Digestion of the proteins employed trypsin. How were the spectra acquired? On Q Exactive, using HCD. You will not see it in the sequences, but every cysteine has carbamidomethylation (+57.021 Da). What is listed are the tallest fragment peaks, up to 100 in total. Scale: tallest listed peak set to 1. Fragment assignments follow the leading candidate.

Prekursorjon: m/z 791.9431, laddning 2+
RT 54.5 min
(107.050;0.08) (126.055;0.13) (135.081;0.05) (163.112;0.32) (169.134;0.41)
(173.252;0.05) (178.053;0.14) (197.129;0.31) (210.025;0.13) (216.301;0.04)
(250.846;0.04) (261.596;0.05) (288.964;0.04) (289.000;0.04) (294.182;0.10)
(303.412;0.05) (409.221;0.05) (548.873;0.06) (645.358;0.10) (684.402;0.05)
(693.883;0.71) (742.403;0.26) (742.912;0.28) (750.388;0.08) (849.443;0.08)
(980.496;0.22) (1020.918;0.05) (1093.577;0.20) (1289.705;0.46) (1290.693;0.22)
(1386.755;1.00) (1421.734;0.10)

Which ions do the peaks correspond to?
409.221 y3+, 750.388 y6+, 849.443 y7+, 980.496 y8+, 1093.577 y9+, 1289.705 y11+, 645.358 y11++, 1386.755 y12+, 693.883 y12++, 742.403 y13++, 197.129 b2+, 294.182 b3+, 169.134 a2+

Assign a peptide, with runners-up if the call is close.
VPPPVIMVQNVSFR
Confidence: 0.99